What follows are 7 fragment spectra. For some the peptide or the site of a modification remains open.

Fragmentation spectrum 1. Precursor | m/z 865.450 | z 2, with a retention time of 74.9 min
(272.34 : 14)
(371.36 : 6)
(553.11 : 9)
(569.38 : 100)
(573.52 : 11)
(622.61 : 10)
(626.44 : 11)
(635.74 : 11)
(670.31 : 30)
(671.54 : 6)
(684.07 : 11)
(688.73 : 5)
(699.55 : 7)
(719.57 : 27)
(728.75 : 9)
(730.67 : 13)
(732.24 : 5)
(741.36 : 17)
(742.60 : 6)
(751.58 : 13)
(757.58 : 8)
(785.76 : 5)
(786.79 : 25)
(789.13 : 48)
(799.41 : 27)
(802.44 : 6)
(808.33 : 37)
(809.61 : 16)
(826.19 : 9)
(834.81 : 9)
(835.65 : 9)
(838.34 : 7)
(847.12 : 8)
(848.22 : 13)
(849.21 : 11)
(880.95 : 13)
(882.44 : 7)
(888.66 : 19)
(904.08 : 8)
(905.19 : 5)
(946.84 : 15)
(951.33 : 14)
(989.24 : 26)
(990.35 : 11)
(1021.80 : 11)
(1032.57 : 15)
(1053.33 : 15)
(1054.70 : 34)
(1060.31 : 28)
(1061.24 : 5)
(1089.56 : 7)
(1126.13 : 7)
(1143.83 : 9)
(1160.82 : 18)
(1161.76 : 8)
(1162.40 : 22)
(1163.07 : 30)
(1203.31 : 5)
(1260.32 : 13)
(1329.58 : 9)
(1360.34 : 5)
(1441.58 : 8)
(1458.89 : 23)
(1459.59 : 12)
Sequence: LAWVGDVFTATPAEPR
Probability correct: 90%
Theoretical neutral mass: 1728.8835 Da
Peak annotations:
(272.34 : 14) y2
(371.36 : 6) b3
(553.11 : 9) unknown
(569.38 : 100) y5
(573.52 : 11) unknown
(622.61 : 10) unknown
(626.44 : 11) unknown
(635.74 : 11) unknown
(670.31 : 30) y6
(671.54 : 6) unknown
(684.07 : 11) unknown
(688.73 : 5) unknown
(699.55 : 7) unknown
(719.57 : 27) unknown
(728.75 : 9) unknown
(730.67 : 13) unknown
(732.24 : 5) unknown
(741.36 : 17) y7 or b7
(742.60 : 6) unknown
(751.58 : 13) unknown
(757.58 : 8) unknown
(785.76 : 5) unknown
(786.79 : 25) unknown
(789.13 : 48) unknown
(799.41 : 27) unknown
(802.44 : 6) unknown
(808.33 : 37) unknown
(809.61 : 16) unknown
(826.19 : 9) unknown
(834.81 : 9) unknown
(835.65 : 9) unknown
(838.34 : 7) unknown
(847.12 : 8) unknown
(848.22 : 13) unknown
(849.21 : 11) unknown
(880.95 : 13) unknown
(882.44 : 7) unknown
(888.66 : 19) unknown
(904.08 : 8) unknown
(905.19 : 5) unknown
(946.84 : 15) unknown
(951.33 : 14) unknown
(989.24 : 26) y9 or b9
(990.35 : 11) unknown
(1021.80 : 11) unknown
(1032.57 : 15) a10
(1053.33 : 15) unknown
(1054.70 : 34) unknown
(1060.31 : 28) unknown
(1061.24 : 5) unknown
(1089.56 : 7) unknown
(1126.13 : 7) unknown
(1143.83 : 9) unknown
(1160.82 : 18) unknown
(1161.76 : 8) unknown
(1162.40 : 22) unknown
(1163.07 : 30) unknown
(1203.31 : 5) unknown
(1260.32 : 13) unknown
(1329.58 : 9) b13
(1360.34 : 5) unknown
(1441.58 : 8) unknown
(1458.89 : 23) b14
(1459.59 : 12) unknown

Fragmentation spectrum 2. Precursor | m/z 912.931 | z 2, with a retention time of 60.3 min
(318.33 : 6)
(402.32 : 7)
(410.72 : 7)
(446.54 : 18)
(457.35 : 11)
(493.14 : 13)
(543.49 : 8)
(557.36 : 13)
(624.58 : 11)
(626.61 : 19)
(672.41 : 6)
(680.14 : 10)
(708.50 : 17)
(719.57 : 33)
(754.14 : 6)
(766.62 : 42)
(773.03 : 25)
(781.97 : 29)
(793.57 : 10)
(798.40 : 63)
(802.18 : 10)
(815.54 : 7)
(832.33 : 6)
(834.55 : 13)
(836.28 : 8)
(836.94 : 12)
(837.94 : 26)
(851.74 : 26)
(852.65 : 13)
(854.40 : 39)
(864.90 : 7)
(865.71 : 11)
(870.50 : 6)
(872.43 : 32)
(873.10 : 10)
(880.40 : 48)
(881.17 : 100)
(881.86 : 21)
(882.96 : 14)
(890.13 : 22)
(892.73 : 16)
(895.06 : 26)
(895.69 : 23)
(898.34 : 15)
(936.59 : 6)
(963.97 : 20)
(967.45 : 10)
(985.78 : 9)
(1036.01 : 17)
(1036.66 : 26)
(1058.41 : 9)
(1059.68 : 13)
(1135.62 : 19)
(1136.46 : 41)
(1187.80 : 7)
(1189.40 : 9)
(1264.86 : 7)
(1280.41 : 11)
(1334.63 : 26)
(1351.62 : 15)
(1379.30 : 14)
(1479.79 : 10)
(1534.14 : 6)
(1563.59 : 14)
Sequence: M[Oxidation]PTQSEVDNVFDTGLR
Probability correct: 90%
Theoretical neutral mass: 1823.8360 Da
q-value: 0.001
Source protein: Autophagy-related protein 101 (ATG101, Q9BSB4)
Position in protein: 168-183
Peak annotations:
(318.33 : 6) a3
(402.32 : 7) unknown
(410.72 : 7) unknown
(446.54 : 18) y4
(457.35 : 11) b4-NH3
(493.14 : 13) unknown
(543.49 : 8) y5-H2O or b5-H2O
(557.36 : 13) unknown
(624.58 : 11) unknown
(626.61 : 19) unknown
(672.41 : 6) b6-H2O
(680.14 : 10) unknown
(708.50 : 17) y6
(719.57 : 33) unknown
(754.14 : 6) unknown
(766.62 : 42) unknown
(773.03 : 25) unknown
(781.97 : 29) unknown
(793.57 : 10) unknown
(798.40 : 63) unknown
(802.18 : 10) unknown
(815.54 : 7) unknown
(832.33 : 6) unknown
(834.55 : 13) unknown
(836.28 : 8) unknown
(836.94 : 12) unknown
(837.94 : 26) unknown
(851.74 : 26) unknown
(852.65 : 13) unknown
(854.40 : 39) unknown
(864.90 : 7) unknown
(865.71 : 11) unknown
(870.50 : 6) unknown
(872.43 : 32) unknown
(873.10 : 10) unknown
(880.40 : 48) unknown
(881.17 : 100) unknown
(881.86 : 21) unknown
(882.96 : 14) unknown
(890.13 : 22) unknown
(892.73 : 16) unknown
(895.06 : 26) unknown
(895.69 : 23) unknown
(898.34 : 15) unknown
(936.59 : 6) unknown
(963.97 : 20) unknown
(967.45 : 10) unknown
(985.78 : 9) unknown
(1036.01 : 17) unknown
(1036.66 : 26) y9
(1058.41 : 9) unknown
(1059.68 : 13) unknown
(1135.62 : 19) y10
(1136.46 : 41) unknown
(1187.80 : 7) unknown
(1189.40 : 9) unknown
(1264.86 : 7) unknown
(1280.41 : 11) unknown
(1334.63 : 26) y12-NH3
(1351.62 : 15) y12
(1379.30 : 14) unknown
(1479.79 : 10) y13
(1534.14 : 6) unknown
(1563.59 : 14) unknown

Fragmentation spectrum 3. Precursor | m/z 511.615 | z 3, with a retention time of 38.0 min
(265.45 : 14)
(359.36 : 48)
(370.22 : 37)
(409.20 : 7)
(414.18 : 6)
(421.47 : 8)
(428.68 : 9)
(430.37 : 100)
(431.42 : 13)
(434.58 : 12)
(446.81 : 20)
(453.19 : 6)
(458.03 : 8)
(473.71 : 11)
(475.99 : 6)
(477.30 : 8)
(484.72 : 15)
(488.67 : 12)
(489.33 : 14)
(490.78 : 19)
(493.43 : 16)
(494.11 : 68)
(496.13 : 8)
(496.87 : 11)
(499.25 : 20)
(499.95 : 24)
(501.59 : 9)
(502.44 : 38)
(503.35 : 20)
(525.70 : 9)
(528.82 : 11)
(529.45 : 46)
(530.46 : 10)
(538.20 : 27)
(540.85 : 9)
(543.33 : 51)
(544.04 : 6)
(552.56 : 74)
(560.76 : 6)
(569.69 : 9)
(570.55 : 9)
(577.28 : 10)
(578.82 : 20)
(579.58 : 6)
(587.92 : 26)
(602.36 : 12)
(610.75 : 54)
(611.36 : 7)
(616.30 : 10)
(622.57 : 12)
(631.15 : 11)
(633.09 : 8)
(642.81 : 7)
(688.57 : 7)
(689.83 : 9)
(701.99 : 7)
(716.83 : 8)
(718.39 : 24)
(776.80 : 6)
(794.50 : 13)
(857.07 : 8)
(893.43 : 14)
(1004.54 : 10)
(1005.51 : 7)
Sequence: ASSPHGLGSPLVASPR
Probability correct: 99%
Theoretical neutral mass: 1531.8107 Da
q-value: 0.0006
Source protein: Tensin-4 (TNS4, Q8IZW8)
Position in protein: 240-255
Peak annotations:
(265.45 : 14) y5++
(359.36 : 48) y3
(370.22 : 37) y7++
(409.20 : 7) unknown
(414.18 : 6) y8++
(421.47 : 8) unknown
(428.68 : 9) unknown
(430.37 : 100) y4
(431.42 : 13) y4 isotope
(434.58 : 12) unknown
(446.81 : 20) unknown
(453.19 : 6) unknown
(458.03 : 8) unknown
(473.71 : 11) unknown
(475.99 : 6) unknown
(477.30 : 8) unknown
(484.72 : 15) unknown
(488.67 : 12) unknown
(489.33 : 14) unknown
(490.78 : 19) unknown
(493.43 : 16) unknown
(494.11 : 68) b11-H2O++
(496.13 : 8) unknown
(496.87 : 11) unknown
(499.25 : 20) y10++
(499.95 : 24) unknown
(501.59 : 9) unknown
(502.44 : 38) unknown
(503.35 : 20) unknown
(525.70 : 9) unknown
(528.82 : 11) unknown
(529.45 : 46) y5
(530.46 : 10) y5 isotope
(538.20 : 27) unknown
(540.85 : 9) unknown
(543.33 : 51) b12-H2O++
(544.04 : 6) unknown
(552.56 : 74) b12++
(560.76 : 6) unknown
(569.69 : 9) unknown
(570.55 : 9) unknown
(577.28 : 10) unknown
(578.82 : 20) unknown
(579.58 : 6) unknown
(587.92 : 26) b13++
(602.36 : 12) unknown
(610.75 : 54) unknown
(611.36 : 7) unknown
(616.30 : 10) unknown
(622.57 : 12) b14-H2O++ or a7
(631.15 : 11) unknown
(633.09 : 8) unknown
(642.81 : 7) unknown
(688.57 : 7) unknown
(689.83 : 9) unknown
(701.99 : 7) unknown
(716.83 : 8) unknown
(718.39 : 24) unknown
(776.80 : 6) unknown
(794.50 : 13) b9
(857.07 : 8) unknown
(893.43 : 14) unknown
(1004.54 : 10) b11
(1005.51 : 7) b11 isotope

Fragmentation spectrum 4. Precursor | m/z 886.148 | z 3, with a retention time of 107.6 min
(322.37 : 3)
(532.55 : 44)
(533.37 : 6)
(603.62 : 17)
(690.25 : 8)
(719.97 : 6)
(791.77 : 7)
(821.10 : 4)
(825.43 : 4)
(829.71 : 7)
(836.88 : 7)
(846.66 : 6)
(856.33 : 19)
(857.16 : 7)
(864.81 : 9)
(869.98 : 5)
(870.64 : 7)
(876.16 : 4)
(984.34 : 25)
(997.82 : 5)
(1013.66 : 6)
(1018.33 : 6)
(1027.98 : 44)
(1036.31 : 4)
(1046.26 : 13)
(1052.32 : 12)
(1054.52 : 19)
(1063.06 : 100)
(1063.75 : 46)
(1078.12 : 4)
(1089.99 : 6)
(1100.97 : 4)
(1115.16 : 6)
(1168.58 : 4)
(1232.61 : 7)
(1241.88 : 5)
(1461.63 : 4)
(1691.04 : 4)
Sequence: LYELNNLHALMAVVSGLQSAPIFR
Probability correct: 90%
Theoretical neutral mass: 2655.4207 Da
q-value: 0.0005
Source protein: Ras-specific guanine nucleotide-releasing factor RalGPS2 (RALGPS2, Q86X27)
Position in protein: 131-154
Peak annotations:
(322.37 : 3) y2
(532.55 : 44) y4
(533.37 : 6) y4 isotope
(603.62 : 17) y5
(690.25 : 8) unknown
(719.97 : 6) unknown
(791.77 : 7) b14++
(821.10 : 4) unknown
(825.43 : 4) unknown
(829.71 : 7) unknown
(836.88 : 7) unknown
(846.66 : 6) unknown
(856.33 : 19) unknown
(857.16 : 7) unknown
(864.81 : 9) unknown
(869.98 : 5) unknown
(870.64 : 7) unknown
(876.16 : 4) unknown
(984.34 : 25) b18++
(997.82 : 5) b8
(1013.66 : 6) unknown
(1018.33 : 6) unknown
(1027.98 : 44) b19++
(1036.31 : 4) unknown
(1046.26 : 13) unknown
(1052.32 : 12) unknown
(1054.52 : 19) b20-H2O++
(1063.06 : 100) b20++
(1063.75 : 46) unknown
(1078.12 : 4) unknown
(1089.99 : 6) unknown
(1100.97 : 4) unknown
(1115.16 : 6) unknown
(1168.58 : 4) b22++
(1232.61 : 7) unknown
(1241.88 : 5) b23++
(1461.63 : 4) unknown
(1691.04 : 4) unknown

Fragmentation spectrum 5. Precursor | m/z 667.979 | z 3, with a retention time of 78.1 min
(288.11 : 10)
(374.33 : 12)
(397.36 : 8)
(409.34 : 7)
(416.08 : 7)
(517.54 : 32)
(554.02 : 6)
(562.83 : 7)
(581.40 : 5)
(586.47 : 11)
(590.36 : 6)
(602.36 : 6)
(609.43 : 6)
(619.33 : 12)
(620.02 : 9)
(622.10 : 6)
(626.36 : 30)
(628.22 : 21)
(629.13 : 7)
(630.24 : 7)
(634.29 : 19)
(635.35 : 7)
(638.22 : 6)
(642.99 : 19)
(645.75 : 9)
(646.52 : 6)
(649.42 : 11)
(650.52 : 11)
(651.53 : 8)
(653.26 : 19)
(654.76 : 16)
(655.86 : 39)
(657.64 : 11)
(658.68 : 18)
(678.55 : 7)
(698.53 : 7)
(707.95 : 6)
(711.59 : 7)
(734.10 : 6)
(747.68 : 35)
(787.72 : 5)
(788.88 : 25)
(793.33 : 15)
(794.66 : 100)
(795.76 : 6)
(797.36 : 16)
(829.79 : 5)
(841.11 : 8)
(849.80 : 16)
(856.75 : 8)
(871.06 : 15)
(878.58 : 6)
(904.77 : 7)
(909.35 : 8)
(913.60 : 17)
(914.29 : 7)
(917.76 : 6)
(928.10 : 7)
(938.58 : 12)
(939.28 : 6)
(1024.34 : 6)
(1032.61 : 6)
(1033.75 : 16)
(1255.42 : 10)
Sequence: DQAHFYFSQMPQIFDK
Probability correct: 35%
Next best: [Acetyl]-MTELETAM[Oxidation]GMIIDVFSR - 20%; [Acetyl]-MTELETAMGM[Oxidation]IIDVFSR - 10%
Peak annotations for the leading candidate:
(288.11 : 10) unknown
(374.33 : 12) y6++
(397.36 : 8) unknown
(409.34 : 7) y3
(416.08 : 7) unknown
(517.54 : 32) unknown
(554.02 : 6) unknown
(562.83 : 7) b9++
(581.40 : 5) unknown
(586.47 : 11) unknown
(590.36 : 6) unknown
(602.36 : 6) unknown
(609.43 : 6) unknown
(619.33 : 12) b10-H2O++
(620.02 : 9) unknown
(622.10 : 6) unknown
(626.36 : 30) unknown
(628.22 : 21) b10++
(629.13 : 7) unknown
(630.24 : 7) unknown
(634.29 : 19) unknown
(635.35 : 7) unknown
(638.22 : 6) unknown
(642.99 : 19) unknown
(645.75 : 9) unknown
(646.52 : 6) unknown
(649.42 : 11) unknown
(650.52 : 11) unknown
(651.53 : 8) unknown
(653.26 : 19) unknown
(654.76 : 16) unknown
(655.86 : 39) unknown
(657.64 : 11) unknown
(658.68 : 18) unknown
(678.55 : 7) unknown
(698.53 : 7) unknown
(707.95 : 6) unknown
(711.59 : 7) unknown
(734.10 : 6) unknown
(747.68 : 35) y6
(787.72 : 5) unknown
(788.88 : 25) unknown
(793.33 : 15) unknown
(794.66 : 100) unknown
(795.76 : 6) unknown
(797.36 : 16) b13++
(829.79 : 5) unknown
(841.11 : 8) unknown
(849.80 : 16) unknown
(856.75 : 8) unknown
(871.06 : 15) b14++ or y14-H2O++
(878.58 : 6) y7
(904.77 : 7) unknown
(909.35 : 8) b7
(913.60 : 17) unknown
(914.29 : 7) unknown
(917.76 : 6) unknown
(928.10 : 7) unknown
(938.58 : 12) unknown
(939.28 : 6) unknown
(1024.34 : 6) unknown
(1032.61 : 6) unknown
(1033.75 : 16) unknown
(1255.42 : 10) b10

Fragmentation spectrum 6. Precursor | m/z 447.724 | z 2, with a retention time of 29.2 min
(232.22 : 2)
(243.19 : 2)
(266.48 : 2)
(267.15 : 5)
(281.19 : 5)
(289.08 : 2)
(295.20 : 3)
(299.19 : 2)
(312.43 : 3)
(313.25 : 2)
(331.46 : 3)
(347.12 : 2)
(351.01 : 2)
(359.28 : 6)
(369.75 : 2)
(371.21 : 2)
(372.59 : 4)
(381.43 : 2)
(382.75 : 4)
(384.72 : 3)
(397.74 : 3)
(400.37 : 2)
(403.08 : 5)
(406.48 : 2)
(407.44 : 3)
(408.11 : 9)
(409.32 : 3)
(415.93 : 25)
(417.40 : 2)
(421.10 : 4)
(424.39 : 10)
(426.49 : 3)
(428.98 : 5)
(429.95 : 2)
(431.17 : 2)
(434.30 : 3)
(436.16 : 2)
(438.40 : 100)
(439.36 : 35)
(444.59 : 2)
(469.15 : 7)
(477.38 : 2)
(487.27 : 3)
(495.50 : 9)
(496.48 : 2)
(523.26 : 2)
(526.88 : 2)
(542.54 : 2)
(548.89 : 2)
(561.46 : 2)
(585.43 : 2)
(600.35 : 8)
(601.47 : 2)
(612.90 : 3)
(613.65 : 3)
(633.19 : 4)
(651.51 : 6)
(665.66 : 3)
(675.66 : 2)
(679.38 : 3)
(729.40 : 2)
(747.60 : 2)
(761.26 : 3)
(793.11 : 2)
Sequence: M[Oxidation]FLKPQD
Probability correct: 98%
Theoretical neutral mass: 893.4317 Da
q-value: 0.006
Source protein: M-phase phosphoprotein 6 (MPHOSPH6, Q99547)
Position in protein: 154-160
Peak annotations:
(232.22 : 2) unknown
(243.19 : 2) unknown
(266.48 : 2) unknown
(267.15 : 5) a2
(281.19 : 5) unknown
(289.08 : 2) unknown
(295.20 : 3) b2
(299.19 : 2) unknown
(312.43 : 3) unknown
(313.25 : 2) unknown
(331.46 : 3) unknown
(347.12 : 2) unknown
(351.01 : 2) unknown
(359.28 : 6) y3
(369.75 : 2) unknown
(371.21 : 2) unknown
(372.59 : 4) unknown
(381.43 : 2) unknown
(382.75 : 4) unknown
(384.72 : 3) unknown
(397.74 : 3) unknown
(400.37 : 2) unknown
(403.08 : 5) unknown
(406.48 : 2) unknown
(407.44 : 3) unknown
(408.11 : 9) b3
(409.32 : 3) unknown
(415.93 : 25) unknown
(417.40 : 2) unknown
(421.10 : 4) unknown
(424.39 : 10) unknown
(426.49 : 3) unknown
(428.98 : 5) unknown
(429.95 : 2) unknown
(431.17 : 2) unknown
(434.30 : 3) unknown
(436.16 : 2) unknown
(438.40 : 100) prec-H2O++
(439.36 : 35) unknown
(444.59 : 2) unknown
(469.15 : 7) unknown
(477.38 : 2) unknown
(487.27 : 3) y4
(495.50 : 9) unknown
(496.48 : 2) unknown
(523.26 : 2) unknown
(526.88 : 2) unknown
(542.54 : 2) unknown
(548.89 : 2) unknown
(561.46 : 2) unknown
(585.43 : 2) unknown
(600.35 : 8) y5
(601.47 : 2) y5 isotope
(612.90 : 3) unknown
(613.65 : 3) unknown
(633.19 : 4) unknown
(651.51 : 6) unknown
(665.66 : 3) unknown
(675.66 : 2) unknown
(679.38 : 3) unknown
(729.40 : 2) y6-H2O
(747.60 : 2) unknown
(761.26 : 3) unknown
(793.11 : 2) unknown

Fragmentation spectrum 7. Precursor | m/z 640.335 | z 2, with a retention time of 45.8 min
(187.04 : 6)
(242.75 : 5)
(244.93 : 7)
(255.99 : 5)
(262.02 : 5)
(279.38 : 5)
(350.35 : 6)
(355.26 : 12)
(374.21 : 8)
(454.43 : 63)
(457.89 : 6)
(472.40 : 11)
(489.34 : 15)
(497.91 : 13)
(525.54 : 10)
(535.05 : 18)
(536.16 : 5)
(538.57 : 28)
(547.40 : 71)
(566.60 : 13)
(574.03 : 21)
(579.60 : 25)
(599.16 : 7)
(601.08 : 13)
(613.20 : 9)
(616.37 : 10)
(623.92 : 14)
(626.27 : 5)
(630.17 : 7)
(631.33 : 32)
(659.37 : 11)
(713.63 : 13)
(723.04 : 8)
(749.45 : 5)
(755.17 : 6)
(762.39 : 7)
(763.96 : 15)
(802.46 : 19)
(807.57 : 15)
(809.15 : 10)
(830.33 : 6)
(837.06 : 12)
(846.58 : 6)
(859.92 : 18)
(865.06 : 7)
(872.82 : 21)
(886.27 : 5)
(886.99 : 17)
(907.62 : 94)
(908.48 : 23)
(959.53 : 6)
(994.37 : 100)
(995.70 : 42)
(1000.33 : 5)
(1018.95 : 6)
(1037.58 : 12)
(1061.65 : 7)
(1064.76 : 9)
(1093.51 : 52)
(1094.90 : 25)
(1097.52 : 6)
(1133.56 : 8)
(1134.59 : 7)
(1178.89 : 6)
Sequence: none found

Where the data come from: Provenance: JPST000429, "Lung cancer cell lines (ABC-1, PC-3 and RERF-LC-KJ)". This sample is of Homo sapiens origin. Digested with trypsin. The spectra come from LTQ Orbitrap, and fragmentation was by CID. Expect fragment mass errors of up to 0.5 m/z.